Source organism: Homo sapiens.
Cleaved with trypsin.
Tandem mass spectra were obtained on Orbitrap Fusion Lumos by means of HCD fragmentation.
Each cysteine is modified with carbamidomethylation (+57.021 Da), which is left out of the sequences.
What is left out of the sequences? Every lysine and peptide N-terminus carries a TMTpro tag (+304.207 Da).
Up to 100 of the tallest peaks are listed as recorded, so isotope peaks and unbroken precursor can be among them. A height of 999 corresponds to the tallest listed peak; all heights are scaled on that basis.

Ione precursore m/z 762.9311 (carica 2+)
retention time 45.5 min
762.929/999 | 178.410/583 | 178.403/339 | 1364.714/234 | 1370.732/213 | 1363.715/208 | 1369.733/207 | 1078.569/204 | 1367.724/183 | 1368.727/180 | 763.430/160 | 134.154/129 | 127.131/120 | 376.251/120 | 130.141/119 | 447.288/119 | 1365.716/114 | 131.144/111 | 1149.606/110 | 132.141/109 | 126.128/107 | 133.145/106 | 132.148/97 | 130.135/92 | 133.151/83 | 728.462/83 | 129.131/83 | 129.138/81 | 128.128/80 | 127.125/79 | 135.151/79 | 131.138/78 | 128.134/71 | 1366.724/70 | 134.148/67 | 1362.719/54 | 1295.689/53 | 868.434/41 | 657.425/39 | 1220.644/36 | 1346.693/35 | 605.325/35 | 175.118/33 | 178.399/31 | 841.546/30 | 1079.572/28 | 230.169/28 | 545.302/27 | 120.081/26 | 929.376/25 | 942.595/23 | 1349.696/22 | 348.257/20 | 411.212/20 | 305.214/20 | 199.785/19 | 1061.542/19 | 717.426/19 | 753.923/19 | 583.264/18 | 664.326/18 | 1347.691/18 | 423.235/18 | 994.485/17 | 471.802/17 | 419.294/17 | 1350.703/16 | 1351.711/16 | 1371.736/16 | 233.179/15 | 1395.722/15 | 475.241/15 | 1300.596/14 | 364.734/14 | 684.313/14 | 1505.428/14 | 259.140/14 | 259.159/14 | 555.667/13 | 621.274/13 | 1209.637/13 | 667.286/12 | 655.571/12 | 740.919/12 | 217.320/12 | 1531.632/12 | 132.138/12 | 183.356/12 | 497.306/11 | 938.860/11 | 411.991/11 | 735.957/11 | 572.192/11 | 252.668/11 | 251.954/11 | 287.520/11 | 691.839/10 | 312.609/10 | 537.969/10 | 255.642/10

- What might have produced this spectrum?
  - AAPIAITCFTR - 99%

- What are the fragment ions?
  120.081  immonium F
126.128  tag reporter
127.125  tag reporter
127.131  tag reporter
128.128  tag reporter
128.134  tag reporter
129.131  tag reporter
129.138  tag reporter
130.135  tag reporter
130.141  tag reporter
131.138  tag reporter
131.144  tag reporter
132.138  tag reporter
132.141  tag reporter
132.148  tag reporter
133.145  tag reporter
133.151  tag reporter
134.148  tag reporter
134.154  tag reporter
135.151  tag reporter
175.118  y1
259.140  y2-NH3
305.214  tag ion
348.257  a1
376.251  b1
419.294  a2
423.235  y3
447.288  b2
583.264  y4
657.425  b4
667.286  y5-NH3
684.313  y5
728.462  b5
753.923  parent-H2O 2+
762.929  parent 2+
763.430  parent 2+ isotope
841.546  b6
868.434  y7
942.595  b7
1061.542  y9-NH3
1078.569  y9
1079.572  y9 isotope
1149.606  y10

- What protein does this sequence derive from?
  Cochlin (COCH, O43405), residues 27 to 37.

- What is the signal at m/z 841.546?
  Ion: b6. m/z: 841.546. Corresponds to the first 6 residues (AAPIAI), charge 1+.